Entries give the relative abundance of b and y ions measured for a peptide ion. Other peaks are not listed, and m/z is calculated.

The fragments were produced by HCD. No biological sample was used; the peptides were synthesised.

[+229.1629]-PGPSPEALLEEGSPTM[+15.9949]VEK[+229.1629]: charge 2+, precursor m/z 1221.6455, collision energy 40
m/z=327.223, I=6 [b1]; m/z=376.276, I=100 [y1]; m/z=384.244, I=62 [b2]; m/z=481.297, I=8 [b3]; m/z=505.318, I=56 [y2]; m/z=568.329, I=68 [b4];
m/z=604.387, I=32 [y3]; m/z=665.382, I=2 [b5]; m/z=794.425, I=70 [b6]; m/z=865.462, I=70 [b7]; m/z=949.523, I=6 [y6]; m/z=978.546, I=67 [b8];
m/z=1091.630, I=35 [b9]; m/z=1220.672, I=31 [b10]; m/z=1349.715, I=21 [b11]; m/z=1406.736, I=16 [b12]; m/z=1493.769, I=16 [b13]; m/z=1691.869, I=3 [b15]

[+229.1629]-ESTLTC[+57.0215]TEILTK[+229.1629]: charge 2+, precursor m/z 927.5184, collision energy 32
m/z=359.213, I=73 [b1]; m/z=376.276, I=83 [y1]; m/z=446.245, I=36 [b2]; m/z=477.323, I=100 [y2]; m/z=547.292, I=60 [b3]; m/z=590.407, I=83 [y3];
m/z=660.377, I=69 [b4]; m/z=703.492, I=44 [y4]; m/z=761.424, I=44 [b5]; m/z=832.534, I=24 [y5]; m/z=921.455, I=21 [b6]; m/z=933.582, I=29 [y6];
m/z=1022.503, I=18 [b7]; m/z=1093.612, I=36 [y7]; m/z=1151.545, I=59 [b8]; m/z=1194.660, I=49 [y8]; m/z=1264.629, I=43 [b9]; m/z=1307.744, I=18 [y9];
m/z=1377.713, I=28 [b10]; m/z=1408.792, I=11 [y10]; m/z=1478.761, I=12 [b11]; m/z=1495.824, I=22 [y11]

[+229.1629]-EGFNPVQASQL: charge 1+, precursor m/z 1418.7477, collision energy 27
m/z=359.213, I=8 [b1]; m/z=546.288, I=5 [y5]; m/z=563.303, I=16 [b3]; m/z=677.346, I=100 [b4]; m/z=742.409, I=27 [y7]; m/z=774.398, I=14 [b5];
m/z=856.452, I=7 [y8]; m/z=873.467, I=87 [b6]; m/z=1001.525, I=92 [b7]; m/z=1060.542, I=7 [y10]; m/z=1072.562, I=92 [b8]; m/z=1159.594, I=43 [b9];
m/z=1287.653, I=43 [b10]

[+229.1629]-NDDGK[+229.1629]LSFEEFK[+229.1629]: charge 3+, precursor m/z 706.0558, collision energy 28
m/z=344.213, I=17 [b1]; m/z=376.276, I=49 [y1]; m/z=459.240, I=44 [b2]; m/z=494.777, I=24 [b5^2]; m/z=523.344, I=39 [y2]; m/z=551.319, I=23 [b6^2];
m/z=574.267, I=92 [b3]; m/z=594.835, I=26 [b7^2]; m/z=631.289, I=4 [b4]; m/z=652.387, I=31 [y3]; m/z=668.369, I=19 [b8^2]; m/z=732.890, I=31 [b9^2];
m/z=743.440, I=3 [y8^2]; m/z=771.950, I=100 [y9^2]; m/z=781.429, I=28 [y4]; m/z=797.412, I=37 [b10^2]; m/z=829.464, I=41 [y10^2]; m/z=870.946, I=12 [b11^2];
m/z=886.977, I=15 [y11^2]; m/z=928.498, I=22 [y5]; m/z=988.546, I=5 [b5]; m/z=1015.530, I=35 [y6]; m/z=1101.630, I=4 [b6]; m/z=1128.614, I=18 [y7];
m/z=1464.773, I=4 [b9]

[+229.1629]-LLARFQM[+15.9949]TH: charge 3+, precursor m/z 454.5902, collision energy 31
m/z=156.077, I=100 [y1]; m/z=257.124, I=9 [y2]; m/z=342.242, I=11 [b4^2]; m/z=343.254, I=10 [b1]; m/z=404.160, I=2 [y3]; m/z=415.776, I=4 [b5^2];
m/z=456.338, I=13 [b2]; m/z=479.805, I=26 [b6^2]; m/z=510.258, I=1 [y8^2]; m/z=527.375, I=7 [b3]; m/z=553.323, I=13 [b7^2]; m/z=603.847, I=20 [b8^2];
m/z=679.287, I=2 [y5]; m/z=958.604, I=2 [b6]

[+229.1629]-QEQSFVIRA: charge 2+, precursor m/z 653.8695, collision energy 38
m/z=246.156, I=24 [y2]; m/z=358.229, I=71 [b1]; m/z=359.240, I=24 [y3]; m/z=458.309, I=12 [y4]; m/z=487.271, I=59 [b2]; m/z=605.377, I=12 [y5];
m/z=609.346, I=71 [b8^2]; m/z=615.330, I=41 [b3]; m/z=692.409, I=24 [y6]; m/z=702.362, I=76 [b4]; m/z=820.468, I=41 [y7]; m/z=849.430, I=100 [b5];
m/z=948.499, I=82 [b6]; m/z=949.510, I=76 [y8]; m/z=1061.583, I=18 [b7]

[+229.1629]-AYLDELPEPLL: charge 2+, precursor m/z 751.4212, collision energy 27
m/z=245.186, I=6 [y2]; m/z=301.207, I=2 [b1]; m/z=342.239, I=100 [y3]; m/z=464.271, I=1 [b2]; m/z=471.281, I=2 [y4]; m/z=568.334, I=34 [y5];
m/z=577.355, I=3 [b3]; m/z=681.418, I=1 [y6]; m/z=692.382, I=7 [b4]; m/z=821.424, I=24 [b5]; m/z=934.508, I=95 [b6]; m/z=1031.561, I=2 [b7];
m/z=1160.604, I=87 [b8]

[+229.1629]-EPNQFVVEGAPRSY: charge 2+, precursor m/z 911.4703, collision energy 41
m/z=182.081, I=3 [y1]; m/z=269.113, I=4 [y2]; m/z=359.213, I=100 [b1]; m/z=456.266, I=6 [b2]; m/z=522.267, I=19 [y4]; m/z=570.308, I=10 [b3];
m/z=593.304, I=5 [y5]; m/z=650.326, I=39 [y6]; m/z=698.367, I=23 [b4]; m/z=779.368, I=6 [y7]; m/z=845.435, I=17 [b5]; m/z=878.437, I=9 [y8];
m/z=944.504, I=9 [b6]; m/z=977.505, I=7 [y9]; m/z=1043.572, I=3 [b7]; m/z=1124.573, I=5 [y10]; m/z=1172.615, I=2 [b8]; m/z=1229.636, I=1 [b9];
m/z=1252.632, I=2 [y11]; m/z=1300.673, I=5 [b10]; m/z=1366.675, I=1 [y12]; m/z=1463.728, I=8 [y13]

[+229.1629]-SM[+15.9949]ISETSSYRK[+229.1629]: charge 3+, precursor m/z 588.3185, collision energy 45
m/z=266.692, I=4 [y2^2]; m/z=317.202, I=63 [b1]; m/z=348.224, I=17 [y3^2]; m/z=376.276, I=100 [y1]; m/z=391.740, I=18 [y4^2]; m/z=435.256, I=32 [y5^2];
m/z=464.238, I=25 [b2]; m/z=485.780, I=47 [y6^2]; m/z=532.377, I=4 [y2]; m/z=550.301, I=19 [y7^2]; m/z=577.322, I=41 [b3]; m/z=593.817, I=22 [y8^2];
m/z=650.359, I=21 [y9^2]; m/z=664.354, I=13 [b4]; m/z=694.340, I=2 [b10^2]; m/z=695.440, I=4 [y3]; m/z=782.472, I=6 [y4]; m/z=793.396, I=7 [b5];
m/z=869.504, I=12 [y5]; m/z=970.552, I=17 [y6]; m/z=981.476, I=4 [b7]; m/z=1068.508, I=3 [b8]; m/z=1099.594, I=12 [y7]; m/z=1186.627, I=43 [y8];
m/z=1299.711, I=7 [y9]

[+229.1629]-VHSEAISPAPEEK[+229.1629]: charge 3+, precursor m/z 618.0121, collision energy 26
m/z=329.239, I=1 [b1]; m/z=341.690, I=11 [b4^2]; m/z=366.210, I=100 [y4^2]; m/z=376.276, I=8 [y1]; m/z=377.208, I=42 [b5^2]; m/z=401.729, I=6 [y5^2];
m/z=433.750, I=13 [b6^2]; m/z=450.255, I=33 [y6^2]; m/z=466.298, I=3 [b2]; m/z=477.266, I=39 [b7^2]; m/z=493.771, I=18 [y7^2]; m/z=505.318, I=12 [y2];
m/z=525.793, I=17 [b8^2]; m/z=553.330, I=1 [b3]; m/z=561.311, I=16 [b9^2]; m/z=609.838, I=1 [b10^2]; m/z=634.361, I=9 [y3]; m/z=682.372, I=6 [b4];
m/z=731.414, I=80 [y4]; m/z=753.409, I=18 [b5]; m/z=802.451, I=10 [y5]; m/z=866.493, I=27 [b6]; m/z=899.504, I=36 [y6]; m/z=953.525, I=28 [b7];
m/z=986.536, I=11 [y7]; m/z=1121.615, I=17 [b9]

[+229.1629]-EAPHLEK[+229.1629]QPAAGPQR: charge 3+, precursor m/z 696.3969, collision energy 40
m/z=175.119, I=34 [y1]; m/z=303.178, I=6 [y2]; m/z=332.684, I=8 [b4^2]; m/z=359.213, I=39 [b1]; m/z=400.230, I=2 [y3]; m/z=430.250, I=40 [b2];
m/z=457.252, I=8 [y4]; m/z=527.303, I=8 [b3]; m/z=528.289, I=10 [y5]; m/z=591.351, I=6 [y9^2]; m/z=599.326, I=5 [y6]; m/z=632.377, I=8 [b7^2];
m/z=664.362, I=18 [b4]; m/z=696.379, I=100 [y7]; m/z=712.415, I=8 [y11^2]; m/z=777.446, I=4 [b5]; m/z=780.944, I=6 [y12^2]; m/z=815.969, I=3 [b11^2];
m/z=824.437, I=9 [y8]; m/z=829.470, I=10 [y13^2]; m/z=844.480, I=6 [b12^2]; m/z=864.989, I=3 [y14^2]; m/z=906.488, I=6 [b6]; m/z=957.036, I=7 [b14^2];
m/z=1310.738, I=6 [y10]; m/z=1423.822, I=5 [y11]

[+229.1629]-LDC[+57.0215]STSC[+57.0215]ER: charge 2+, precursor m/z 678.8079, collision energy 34
m/z=175.119, I=100 [y1]; m/z=304.162, I=14 [y2]; m/z=343.254, I=49 [b1]; m/z=618.312, I=8 [b3]; m/z=705.344, I=14 [b4]; m/z=739.304, I=16 [y6];
m/z=806.392, I=18 [b5]; m/z=893.424, I=17 [b6]; m/z=1014.362, I=77 [y8]; m/z=1053.454, I=24 [b7]; m/z=1182.497, I=56 [b8]